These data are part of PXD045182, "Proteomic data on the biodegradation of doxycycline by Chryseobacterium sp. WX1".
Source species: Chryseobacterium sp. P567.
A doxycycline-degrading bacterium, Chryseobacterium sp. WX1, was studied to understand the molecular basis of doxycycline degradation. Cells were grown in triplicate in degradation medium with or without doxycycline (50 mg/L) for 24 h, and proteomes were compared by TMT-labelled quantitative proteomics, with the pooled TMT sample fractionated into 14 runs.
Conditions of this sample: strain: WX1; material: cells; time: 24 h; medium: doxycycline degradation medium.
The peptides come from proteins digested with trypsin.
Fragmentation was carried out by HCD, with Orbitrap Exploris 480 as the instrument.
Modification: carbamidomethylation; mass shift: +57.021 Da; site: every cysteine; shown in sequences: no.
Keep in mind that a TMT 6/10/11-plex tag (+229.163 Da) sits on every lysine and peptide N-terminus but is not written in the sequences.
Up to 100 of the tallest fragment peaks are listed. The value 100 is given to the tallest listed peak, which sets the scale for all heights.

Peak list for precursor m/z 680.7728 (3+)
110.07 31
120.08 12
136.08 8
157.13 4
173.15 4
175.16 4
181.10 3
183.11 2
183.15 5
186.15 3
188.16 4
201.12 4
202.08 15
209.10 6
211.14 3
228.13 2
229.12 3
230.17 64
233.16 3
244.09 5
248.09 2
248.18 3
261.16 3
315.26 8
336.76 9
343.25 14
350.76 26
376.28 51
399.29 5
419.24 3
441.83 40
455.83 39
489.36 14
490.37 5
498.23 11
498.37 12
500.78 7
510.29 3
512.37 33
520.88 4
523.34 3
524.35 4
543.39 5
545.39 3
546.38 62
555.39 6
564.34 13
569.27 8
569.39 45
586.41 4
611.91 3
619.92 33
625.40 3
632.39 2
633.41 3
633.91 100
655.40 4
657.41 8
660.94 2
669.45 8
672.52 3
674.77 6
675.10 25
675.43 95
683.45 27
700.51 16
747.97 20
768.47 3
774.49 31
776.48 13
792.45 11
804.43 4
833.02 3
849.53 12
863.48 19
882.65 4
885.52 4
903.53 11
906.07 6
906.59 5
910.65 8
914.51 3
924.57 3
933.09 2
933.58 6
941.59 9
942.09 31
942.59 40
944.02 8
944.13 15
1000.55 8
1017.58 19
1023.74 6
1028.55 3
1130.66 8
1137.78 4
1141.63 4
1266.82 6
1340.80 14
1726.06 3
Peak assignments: no ion series assigned
Peptide candidates: no confident match